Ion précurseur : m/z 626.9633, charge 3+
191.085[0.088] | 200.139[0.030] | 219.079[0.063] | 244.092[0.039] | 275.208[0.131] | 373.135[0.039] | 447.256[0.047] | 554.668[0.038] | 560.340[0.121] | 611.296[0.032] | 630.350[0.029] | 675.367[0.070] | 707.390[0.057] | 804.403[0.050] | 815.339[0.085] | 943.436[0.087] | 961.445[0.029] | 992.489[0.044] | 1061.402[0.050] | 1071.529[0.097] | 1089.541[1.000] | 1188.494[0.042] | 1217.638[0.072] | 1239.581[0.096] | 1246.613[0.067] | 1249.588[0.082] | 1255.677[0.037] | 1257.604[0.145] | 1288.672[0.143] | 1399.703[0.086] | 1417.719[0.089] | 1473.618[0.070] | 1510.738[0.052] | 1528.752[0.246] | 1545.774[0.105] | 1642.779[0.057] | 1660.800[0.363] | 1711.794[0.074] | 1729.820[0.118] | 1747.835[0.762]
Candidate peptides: {"MSDQEAKPSTEDLGDKK": 0.99}
Molecular formula: C76H127N21O32S
Cleavages seen: 13 of 16
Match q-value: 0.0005
Observed mass: 1877.868 Da
Order not shown by the fragments: S9-T10, G14-D15
Labelled peaks: {"191.085": "a2", "200.139": "int. AK", "219.079": "b2", "244.092": "int. DQ", "275.208": "y2", "373.135": "int. DQE", "447.256": "y4", "560.340": "y5", "675.367": "y6", "804.403": "y7", "992.489": "y9", "1071.529": "y10-H2O", "1089.541": "y10", "1217.638": "y11", "1288.672": "y12", "1399.703": "y13-H2O", "1417.719": "y13", "1528.752": "y14-NH3", "1545.774": "y14", "1642.779": "y15-H2O", "1660.800": "y15", "1729.820": "y16-H2O", "1747.835": "y16"}

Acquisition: The sample derives from Mus musculus. Experimental condition: strain: Neuro-2a; material: cells; time: 24 h post transfection; medium: DMEM high glucose with 10% FBS; extract: anti-cofilin-1 immunoprecipitate, trypsin digest. Proteolysis: trypsin. Acquisition was done on Q Exactive HF.